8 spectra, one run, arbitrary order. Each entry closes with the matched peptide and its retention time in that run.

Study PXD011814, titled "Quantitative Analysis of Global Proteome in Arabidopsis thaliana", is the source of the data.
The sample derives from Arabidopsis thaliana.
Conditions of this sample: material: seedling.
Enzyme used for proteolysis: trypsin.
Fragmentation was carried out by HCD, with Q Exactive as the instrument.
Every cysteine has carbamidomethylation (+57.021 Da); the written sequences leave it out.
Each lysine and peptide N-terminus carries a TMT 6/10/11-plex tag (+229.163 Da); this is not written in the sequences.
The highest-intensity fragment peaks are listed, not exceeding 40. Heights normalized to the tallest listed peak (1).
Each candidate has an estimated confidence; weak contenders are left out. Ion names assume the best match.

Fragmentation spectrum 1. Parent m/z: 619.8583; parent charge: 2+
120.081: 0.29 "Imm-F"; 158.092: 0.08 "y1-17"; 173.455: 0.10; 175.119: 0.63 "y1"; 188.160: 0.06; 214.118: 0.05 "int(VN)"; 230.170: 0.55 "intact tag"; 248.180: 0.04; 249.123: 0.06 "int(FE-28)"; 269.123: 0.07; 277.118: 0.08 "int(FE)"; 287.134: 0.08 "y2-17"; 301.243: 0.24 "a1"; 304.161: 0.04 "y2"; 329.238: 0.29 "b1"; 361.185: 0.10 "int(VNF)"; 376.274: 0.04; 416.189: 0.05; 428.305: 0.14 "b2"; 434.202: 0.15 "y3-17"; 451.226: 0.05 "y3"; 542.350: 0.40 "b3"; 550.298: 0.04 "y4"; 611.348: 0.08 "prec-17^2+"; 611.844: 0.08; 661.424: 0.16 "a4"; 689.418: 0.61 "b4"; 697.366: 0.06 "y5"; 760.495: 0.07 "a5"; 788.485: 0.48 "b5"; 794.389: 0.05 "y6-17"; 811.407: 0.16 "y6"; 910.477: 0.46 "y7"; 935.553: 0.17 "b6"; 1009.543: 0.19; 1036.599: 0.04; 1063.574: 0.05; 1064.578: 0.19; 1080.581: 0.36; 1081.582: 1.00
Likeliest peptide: VVNFVFER - 0.99
RT (min): 30.1

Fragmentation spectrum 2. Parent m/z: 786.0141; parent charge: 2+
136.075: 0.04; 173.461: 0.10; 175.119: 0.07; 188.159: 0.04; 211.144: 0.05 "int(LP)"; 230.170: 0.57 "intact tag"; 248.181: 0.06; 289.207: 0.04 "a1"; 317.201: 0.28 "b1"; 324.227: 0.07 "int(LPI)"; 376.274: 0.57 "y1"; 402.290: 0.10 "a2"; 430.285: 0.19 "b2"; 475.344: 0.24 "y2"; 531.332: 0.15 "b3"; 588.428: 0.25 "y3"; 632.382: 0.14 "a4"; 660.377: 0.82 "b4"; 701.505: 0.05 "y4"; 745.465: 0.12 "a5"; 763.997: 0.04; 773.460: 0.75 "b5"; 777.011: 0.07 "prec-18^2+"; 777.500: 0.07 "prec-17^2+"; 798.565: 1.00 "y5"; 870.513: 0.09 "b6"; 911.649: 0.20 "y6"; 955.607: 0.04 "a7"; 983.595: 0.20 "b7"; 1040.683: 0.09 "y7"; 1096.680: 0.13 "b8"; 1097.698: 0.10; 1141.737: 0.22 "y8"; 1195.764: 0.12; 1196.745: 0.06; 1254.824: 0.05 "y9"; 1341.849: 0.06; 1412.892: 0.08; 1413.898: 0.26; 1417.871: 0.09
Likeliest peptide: SITELPILVK - 0.99
RT (min): 32.7

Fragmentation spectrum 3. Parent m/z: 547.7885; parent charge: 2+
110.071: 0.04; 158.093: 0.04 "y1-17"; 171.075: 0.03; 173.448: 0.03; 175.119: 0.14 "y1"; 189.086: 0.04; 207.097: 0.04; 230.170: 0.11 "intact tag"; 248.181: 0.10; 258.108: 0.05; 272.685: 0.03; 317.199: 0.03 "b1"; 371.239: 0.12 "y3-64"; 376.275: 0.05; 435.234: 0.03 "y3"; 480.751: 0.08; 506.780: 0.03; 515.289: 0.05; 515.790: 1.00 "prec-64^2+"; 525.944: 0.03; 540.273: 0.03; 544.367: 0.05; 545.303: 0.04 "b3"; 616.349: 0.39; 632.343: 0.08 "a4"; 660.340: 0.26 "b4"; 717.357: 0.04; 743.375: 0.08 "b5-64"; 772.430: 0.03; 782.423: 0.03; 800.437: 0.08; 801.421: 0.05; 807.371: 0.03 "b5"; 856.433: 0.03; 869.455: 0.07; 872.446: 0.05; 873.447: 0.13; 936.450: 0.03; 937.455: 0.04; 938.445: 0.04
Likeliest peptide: SVEDM(+15.99)LR - 0.99
RT (min): 16.4

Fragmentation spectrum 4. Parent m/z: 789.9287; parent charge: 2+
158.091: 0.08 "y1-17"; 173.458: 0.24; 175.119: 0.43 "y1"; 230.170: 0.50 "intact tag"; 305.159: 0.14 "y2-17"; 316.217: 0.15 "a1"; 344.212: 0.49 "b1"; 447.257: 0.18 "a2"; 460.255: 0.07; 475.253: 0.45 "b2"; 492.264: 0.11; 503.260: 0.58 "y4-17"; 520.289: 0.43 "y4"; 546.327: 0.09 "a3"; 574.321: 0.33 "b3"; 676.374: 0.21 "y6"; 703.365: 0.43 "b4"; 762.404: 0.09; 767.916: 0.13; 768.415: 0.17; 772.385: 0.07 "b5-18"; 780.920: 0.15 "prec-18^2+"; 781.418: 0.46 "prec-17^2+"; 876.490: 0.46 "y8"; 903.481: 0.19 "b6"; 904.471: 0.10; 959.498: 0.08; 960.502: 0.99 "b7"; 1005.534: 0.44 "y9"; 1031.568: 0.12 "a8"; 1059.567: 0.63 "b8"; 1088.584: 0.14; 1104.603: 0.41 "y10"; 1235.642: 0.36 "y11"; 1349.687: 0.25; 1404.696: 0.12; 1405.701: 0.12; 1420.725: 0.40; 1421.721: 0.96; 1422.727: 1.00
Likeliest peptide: NMVESLGVPTFR - 0.99
RT (min): 29.6

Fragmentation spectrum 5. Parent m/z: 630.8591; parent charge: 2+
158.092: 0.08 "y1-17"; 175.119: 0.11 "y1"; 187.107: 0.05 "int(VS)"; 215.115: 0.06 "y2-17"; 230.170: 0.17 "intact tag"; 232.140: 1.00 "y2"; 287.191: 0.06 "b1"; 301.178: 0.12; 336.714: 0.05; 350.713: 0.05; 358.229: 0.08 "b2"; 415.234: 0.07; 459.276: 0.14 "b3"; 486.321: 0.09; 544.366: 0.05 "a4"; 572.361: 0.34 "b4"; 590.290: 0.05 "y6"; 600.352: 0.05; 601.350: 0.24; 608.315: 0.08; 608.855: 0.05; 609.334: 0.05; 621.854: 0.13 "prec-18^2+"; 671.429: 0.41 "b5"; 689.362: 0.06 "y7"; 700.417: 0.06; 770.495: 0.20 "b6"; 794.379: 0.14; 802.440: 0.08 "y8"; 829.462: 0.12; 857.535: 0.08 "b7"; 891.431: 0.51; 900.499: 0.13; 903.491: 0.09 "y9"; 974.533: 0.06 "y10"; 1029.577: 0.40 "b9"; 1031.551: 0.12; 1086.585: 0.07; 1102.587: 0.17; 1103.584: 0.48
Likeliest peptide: GATLVVSGDGR - 0.99
RT (min): 17.7

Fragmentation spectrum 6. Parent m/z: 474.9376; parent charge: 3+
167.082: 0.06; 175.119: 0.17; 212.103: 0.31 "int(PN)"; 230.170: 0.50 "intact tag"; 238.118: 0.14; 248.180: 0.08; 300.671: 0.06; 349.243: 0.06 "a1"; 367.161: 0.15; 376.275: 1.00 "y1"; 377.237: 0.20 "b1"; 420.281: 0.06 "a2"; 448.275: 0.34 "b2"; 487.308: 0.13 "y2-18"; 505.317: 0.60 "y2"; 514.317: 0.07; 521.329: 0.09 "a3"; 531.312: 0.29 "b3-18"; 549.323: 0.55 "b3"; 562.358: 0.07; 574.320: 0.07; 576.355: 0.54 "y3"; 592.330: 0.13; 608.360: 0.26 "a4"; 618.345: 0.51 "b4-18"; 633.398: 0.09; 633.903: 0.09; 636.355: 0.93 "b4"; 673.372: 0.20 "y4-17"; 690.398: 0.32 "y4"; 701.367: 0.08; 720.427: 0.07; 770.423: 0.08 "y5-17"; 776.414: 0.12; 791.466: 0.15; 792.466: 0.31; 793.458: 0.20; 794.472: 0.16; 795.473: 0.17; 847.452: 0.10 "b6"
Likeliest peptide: FATSPNAEK - 0.99
RT (min): 18.5

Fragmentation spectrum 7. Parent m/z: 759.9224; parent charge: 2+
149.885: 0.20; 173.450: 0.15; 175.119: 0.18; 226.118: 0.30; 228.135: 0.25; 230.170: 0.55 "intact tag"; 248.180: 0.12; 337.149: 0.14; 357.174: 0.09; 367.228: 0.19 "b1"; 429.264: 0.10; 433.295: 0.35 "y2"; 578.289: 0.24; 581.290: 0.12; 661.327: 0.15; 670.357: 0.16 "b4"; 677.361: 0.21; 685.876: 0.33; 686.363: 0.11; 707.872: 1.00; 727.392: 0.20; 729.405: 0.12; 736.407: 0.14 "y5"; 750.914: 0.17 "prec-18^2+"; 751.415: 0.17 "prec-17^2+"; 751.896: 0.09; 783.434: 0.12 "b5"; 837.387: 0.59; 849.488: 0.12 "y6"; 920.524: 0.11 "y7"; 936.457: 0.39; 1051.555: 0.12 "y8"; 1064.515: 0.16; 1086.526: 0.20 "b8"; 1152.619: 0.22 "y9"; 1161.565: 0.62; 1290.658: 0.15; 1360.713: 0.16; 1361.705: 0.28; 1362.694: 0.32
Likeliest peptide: HTMALTSDGK - 0.99
RT (min): 16.0

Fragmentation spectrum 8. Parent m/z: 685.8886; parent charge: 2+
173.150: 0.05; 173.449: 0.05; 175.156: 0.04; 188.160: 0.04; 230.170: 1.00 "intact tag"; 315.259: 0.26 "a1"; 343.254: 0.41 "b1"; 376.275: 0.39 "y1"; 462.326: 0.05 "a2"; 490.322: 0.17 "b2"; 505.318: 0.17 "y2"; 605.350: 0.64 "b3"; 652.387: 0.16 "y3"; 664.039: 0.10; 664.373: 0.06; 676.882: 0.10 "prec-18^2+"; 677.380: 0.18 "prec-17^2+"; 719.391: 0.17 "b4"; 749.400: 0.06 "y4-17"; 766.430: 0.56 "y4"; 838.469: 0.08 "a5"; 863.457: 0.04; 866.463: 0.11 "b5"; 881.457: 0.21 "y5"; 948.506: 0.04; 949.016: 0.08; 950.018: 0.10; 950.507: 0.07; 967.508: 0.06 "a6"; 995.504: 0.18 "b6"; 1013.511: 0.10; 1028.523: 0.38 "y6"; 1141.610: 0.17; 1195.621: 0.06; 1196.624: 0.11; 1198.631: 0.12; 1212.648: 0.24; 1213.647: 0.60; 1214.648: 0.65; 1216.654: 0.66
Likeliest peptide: LFDNFEK - 0.99
RT (min): 29.4